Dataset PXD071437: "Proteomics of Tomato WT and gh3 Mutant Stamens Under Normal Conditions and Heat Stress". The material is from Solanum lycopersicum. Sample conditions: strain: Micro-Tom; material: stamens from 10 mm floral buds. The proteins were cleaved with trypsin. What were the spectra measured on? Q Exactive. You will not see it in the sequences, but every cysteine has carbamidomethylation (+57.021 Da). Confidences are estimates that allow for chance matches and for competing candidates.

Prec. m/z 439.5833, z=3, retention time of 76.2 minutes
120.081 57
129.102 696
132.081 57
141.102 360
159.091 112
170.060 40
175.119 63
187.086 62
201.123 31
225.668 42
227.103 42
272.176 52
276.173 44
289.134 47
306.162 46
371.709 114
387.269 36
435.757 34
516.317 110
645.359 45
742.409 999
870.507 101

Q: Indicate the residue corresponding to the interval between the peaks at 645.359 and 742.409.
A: Observed difference: 97.050. Matching residue: proline (P). Residue mass: 97.053.

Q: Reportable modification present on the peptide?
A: No, nothing to report.

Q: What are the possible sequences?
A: LWFKPEELVR
Estimated probability: 99%

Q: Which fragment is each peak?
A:
120.081 → imm. F
159.091 → imm. W
175.119 → y(1)
227.103 → int. PE
272.176 → a(2)
276.173 → int. FK
371.709 → y(6)^2
387.269 → y(3)
435.757 → y(7)^2
516.317 → y(4)
645.359 → y(5)
742.409 → y(6)
870.507 → y(7)

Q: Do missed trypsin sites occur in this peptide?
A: Zero missed sites.

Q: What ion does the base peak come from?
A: The ion at m/z 742.409 is y(6), corresponding to the last 6 residues (PEELVR), charge 1+.

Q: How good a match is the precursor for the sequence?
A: Expected m/z 439.5836; deviation -0.6 ppm.

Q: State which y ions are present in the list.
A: y1, y3, y4, y5, y6 and y7.